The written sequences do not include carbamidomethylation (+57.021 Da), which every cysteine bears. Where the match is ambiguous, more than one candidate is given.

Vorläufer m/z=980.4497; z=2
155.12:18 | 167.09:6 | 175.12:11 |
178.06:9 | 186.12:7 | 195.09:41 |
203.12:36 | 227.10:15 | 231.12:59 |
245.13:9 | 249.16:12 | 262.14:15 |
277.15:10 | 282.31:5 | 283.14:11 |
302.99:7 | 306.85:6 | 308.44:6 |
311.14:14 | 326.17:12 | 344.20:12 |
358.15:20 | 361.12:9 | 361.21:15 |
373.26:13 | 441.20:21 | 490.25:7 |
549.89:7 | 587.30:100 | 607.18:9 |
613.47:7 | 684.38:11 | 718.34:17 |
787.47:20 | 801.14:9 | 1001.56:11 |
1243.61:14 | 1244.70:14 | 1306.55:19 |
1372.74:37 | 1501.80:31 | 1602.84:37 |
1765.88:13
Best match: VMIYFLDDMNMPEVDK (confidence 99%)
Chemical formula: C87H134N18O27S3 | Monoisotopic mass: 1958.8828 Da | Mass error: +1.0 ppm | Matched intensity: 42% | Cleavages seen: 8 of 15 | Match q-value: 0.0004 | Measured neutral mass: 1958.885 Da
Fragment annotation:
587.30 y5
231.12 b2
203.12 a2
441.20 int(PEVD)
1306.55 y11
718.34 y6
361.21 y3
262.14 y2
326.17 int(PEV)
344.20 b3
361.12 int(DMN)
490.25 y4
Likely interfering peptide: GHYTEGAELVDSVLDVVR, charge 2, m/z 980.00; its peaks: y1 175.12, b2 195.09, b3 358.15, y3 373.26, y7 787.47, y9 1001.56

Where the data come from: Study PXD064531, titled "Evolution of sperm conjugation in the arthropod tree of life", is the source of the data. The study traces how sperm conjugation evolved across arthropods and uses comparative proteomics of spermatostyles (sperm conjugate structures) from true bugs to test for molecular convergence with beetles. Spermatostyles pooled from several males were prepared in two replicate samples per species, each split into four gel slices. Recorded for this sample: organism: Lepyronia quadrangularis; material: spermatostyles (pooled from several males); extract: SDS-PAGE gel slice, in-gel tryptic digest; fraction: gel slice 1. Proteins were proteolysed with trypsin. Recorded on Orbitrap Fusion Lumos.